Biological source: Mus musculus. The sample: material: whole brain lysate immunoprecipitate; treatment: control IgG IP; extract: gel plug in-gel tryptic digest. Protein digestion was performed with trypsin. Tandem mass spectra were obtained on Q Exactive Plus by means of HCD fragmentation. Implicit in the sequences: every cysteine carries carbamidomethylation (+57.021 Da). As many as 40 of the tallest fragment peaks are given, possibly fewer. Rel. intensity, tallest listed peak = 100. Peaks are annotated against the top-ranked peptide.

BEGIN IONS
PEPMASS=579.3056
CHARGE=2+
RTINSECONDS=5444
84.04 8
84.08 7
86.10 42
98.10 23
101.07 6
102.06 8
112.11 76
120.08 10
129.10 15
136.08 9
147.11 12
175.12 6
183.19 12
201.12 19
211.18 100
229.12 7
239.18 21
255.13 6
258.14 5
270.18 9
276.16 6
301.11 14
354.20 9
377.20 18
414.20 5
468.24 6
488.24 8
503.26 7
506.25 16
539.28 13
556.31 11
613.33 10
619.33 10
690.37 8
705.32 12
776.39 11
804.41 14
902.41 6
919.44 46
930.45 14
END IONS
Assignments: y1 +K at 147.11, y2 +E at 276.16, y3 +T at 377.20, y4 +E at 506.25, y5 +I at 619.33, y6 +A at 690.37, y7 +N at 804.41, y8 +D at 919.44, b2 +(+26.02)-VL at 239.18, b3 +D at 354.20, b4 +N at 468.24, b5 +A at 539.28, y1-18 at 129.10, y2-18 at 258.14, y4-18 at 488.24, y8-17 at 902.41, a1 at 98.10, a2 at 211.18, int. LD-28 at 201.12, int. LD at 229.12, int. DNA at 301.11, int. LDNA at 414.20, imm(E-18) at 84.04, imm(K-17) at 84.08, imm(L/I) at 86.10, imm(E) at 102.06
Best match: (+26.02)-VLDNAIETEK, 0.85
Calculated mass: 1156.5976 Da
Mass error: -0.8 ppm
Intensity explained: 69%
Bond coverage: 8 of 9
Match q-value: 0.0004
Measured neutral mass: 1156.597 Da
Order not fixed by the main ion series: V1-L2